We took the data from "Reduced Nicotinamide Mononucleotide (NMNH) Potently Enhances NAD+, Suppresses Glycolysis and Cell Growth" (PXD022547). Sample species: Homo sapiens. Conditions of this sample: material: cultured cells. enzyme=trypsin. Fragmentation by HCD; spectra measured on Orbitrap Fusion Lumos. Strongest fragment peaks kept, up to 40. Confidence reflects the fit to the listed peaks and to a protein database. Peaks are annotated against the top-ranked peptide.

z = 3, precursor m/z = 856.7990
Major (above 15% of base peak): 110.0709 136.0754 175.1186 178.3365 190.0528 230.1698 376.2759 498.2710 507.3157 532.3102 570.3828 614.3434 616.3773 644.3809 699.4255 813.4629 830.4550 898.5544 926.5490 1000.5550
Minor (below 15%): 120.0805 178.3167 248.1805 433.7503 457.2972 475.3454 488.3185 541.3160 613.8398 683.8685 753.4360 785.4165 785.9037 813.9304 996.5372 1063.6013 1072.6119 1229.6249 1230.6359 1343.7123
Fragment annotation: 376.2759: y1+; 507.3157: y2+; 644.3809: y3+; 830.4550: y4+; 1000.5550: y6+; 1229.6249: y8+; 457.2972: b3+; 570.3828: b4+; 699.4255: b5+; 813.4629: b6+; 926.5490: b7+; 1063.6013: b8+; 532.3102: b8++; 613.8398: b9++; 898.5544: a7+; 110.0709: immonium H; 136.0754: immonium Y; 230.1698: intact tag; 1230.6359: y8+ iso1
Candidate: [+229.1629]-GIGIENIHYLNDGLWHMK[+229.1629] - 99%
Modified residues: a TMT 6/10/11-plex tag on the N-terminus and a TMT 6/10/11-plex tag on K18; Elemental formula: C112[13C]8H184N28[15N]2O30S; Calculated mass: 2567.3724 Da; Error: +1.1 ppm; Matched intensity: 70%; Backbone bonds with an ion: 13 of 17; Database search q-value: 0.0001